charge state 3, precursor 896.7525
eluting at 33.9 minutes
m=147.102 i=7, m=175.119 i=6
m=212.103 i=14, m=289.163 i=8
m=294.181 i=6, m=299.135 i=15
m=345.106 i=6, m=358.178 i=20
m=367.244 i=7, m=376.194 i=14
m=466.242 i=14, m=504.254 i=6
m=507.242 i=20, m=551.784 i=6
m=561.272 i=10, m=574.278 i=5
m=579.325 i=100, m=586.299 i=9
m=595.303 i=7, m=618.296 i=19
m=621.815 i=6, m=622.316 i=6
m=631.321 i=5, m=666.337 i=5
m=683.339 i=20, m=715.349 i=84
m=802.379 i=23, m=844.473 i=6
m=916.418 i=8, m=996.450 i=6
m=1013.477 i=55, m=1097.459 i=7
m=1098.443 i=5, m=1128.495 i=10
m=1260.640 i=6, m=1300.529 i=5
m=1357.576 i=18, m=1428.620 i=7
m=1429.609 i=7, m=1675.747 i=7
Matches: not identified
Observed mass: 2687.236 Da

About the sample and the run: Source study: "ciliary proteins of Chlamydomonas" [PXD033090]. Sample organism: Chlamydomonas reinhardtii. Experimental condition: strain: 21gr (CC-1690, mt+); genotype: wild type; material: cilia. The proteins were cleaved with trypsin. Spectra were acquired by HCD fragmentation; the instrument was Q Exactive HF.